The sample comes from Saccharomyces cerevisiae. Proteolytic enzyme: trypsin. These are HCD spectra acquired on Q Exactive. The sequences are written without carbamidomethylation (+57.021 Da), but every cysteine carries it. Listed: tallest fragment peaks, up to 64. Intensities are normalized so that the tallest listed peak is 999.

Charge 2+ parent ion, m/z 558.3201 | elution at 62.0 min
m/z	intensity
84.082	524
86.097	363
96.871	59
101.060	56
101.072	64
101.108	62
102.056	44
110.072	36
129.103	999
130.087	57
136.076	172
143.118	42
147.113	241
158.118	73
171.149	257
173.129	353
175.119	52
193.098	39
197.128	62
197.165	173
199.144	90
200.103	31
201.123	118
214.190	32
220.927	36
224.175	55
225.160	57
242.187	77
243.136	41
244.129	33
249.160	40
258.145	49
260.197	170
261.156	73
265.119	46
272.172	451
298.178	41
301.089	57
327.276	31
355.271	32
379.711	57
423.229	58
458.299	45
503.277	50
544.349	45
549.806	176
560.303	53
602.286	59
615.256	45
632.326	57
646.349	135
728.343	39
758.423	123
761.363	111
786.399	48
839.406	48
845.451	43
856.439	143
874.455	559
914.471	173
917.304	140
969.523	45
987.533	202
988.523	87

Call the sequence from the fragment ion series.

For precursor m/z 558.3201 and charge 2+: neutral mass 1114.626 Da.

The y-ion series, read from the C-terminus, with a start of 19.018 (water plus a proton):
y1 147.113: +128.095 = K
y2 260.197: +113.084 = L/I
y4 503.277: +243.080 = perhaps D + Q, or E + N (order unknown)
y5 632.326: +129.049 = E
y6 761.363: +129.037 = E
y7 874.455: +113.092 = L/I
y8 987.533: +113.078 = L/I
From the final y ion to the whole peptide (MH+): 128.10 = K

b series from the N-terminal end, starting value H+ (1.007):
b2 242.187: +241.180 = perhaps K + L/I (order unknown)
b3 355.271: +113.084 = L/I
b? 856.439: +501.168 = a gap, not read here
b? 969.523: +113.084 = L/I
(MH+ - H2O) less the final b ion: 128.10 = K

Partial sequence: KLLEE<gap 243.080>LK. Any L could be I.

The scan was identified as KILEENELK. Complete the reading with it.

243.080 = NE (calculated 243.086)
Whole peptide: calculated 1114.623 Da, measured 1114.626.

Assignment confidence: 99%
Peak identities: immonium K-NH3 84.082, immonium L/I 86.097, a1 101.108, immonium E 102.056, y1-H2O 129.103, y1-NH3 130.087, y1 147.113, a2 214.190, b2-H2O 224.175, b2-NH3 225.160, b2 242.187, y4-H2O++ 243.136, y2 260.197, b5-H2O++ 298.178, a3 327.276, b3 355.271, y4 503.277, prec-NH3++ 549.806, y5 632.326, y6 761.363, b7-NH3 839.406, b7 856.439, y7 874.455, b8 969.523, y8 987.533